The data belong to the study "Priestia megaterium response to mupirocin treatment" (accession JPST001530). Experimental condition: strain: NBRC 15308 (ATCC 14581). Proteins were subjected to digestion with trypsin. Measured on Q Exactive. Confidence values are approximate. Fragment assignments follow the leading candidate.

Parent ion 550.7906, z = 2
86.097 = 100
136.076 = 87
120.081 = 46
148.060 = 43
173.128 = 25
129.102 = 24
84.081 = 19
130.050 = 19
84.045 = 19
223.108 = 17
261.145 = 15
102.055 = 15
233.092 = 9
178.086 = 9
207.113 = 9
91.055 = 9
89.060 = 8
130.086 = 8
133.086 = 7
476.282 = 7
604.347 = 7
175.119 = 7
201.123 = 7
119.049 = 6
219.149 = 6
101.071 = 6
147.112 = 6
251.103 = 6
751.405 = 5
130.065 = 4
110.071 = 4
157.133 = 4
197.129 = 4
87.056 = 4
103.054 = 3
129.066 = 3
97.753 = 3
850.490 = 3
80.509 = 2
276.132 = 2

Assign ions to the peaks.
175.119 is y1 +R, 476.282 is y4 +TLS, 604.347 is y5 +Q, 751.405 is y6 +F, 850.490 is y7 +V, 251.103 is b2 +YS, 233.092 is b2-H2O, 223.108 is a2, 173.128 is int. LS-CO, 201.123 is int. LS, 84.045 is imm Q-NH3, 86.097 is imm L/I, 101.071 is imm Q, 120.081 is imm F, 136.076 is imm Y

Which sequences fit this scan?
YSVFQTLSR (0.99)

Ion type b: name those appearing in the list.
b2.

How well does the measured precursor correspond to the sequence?
The computed m/z is 550.7904; the error is therefore +0.4 ppm.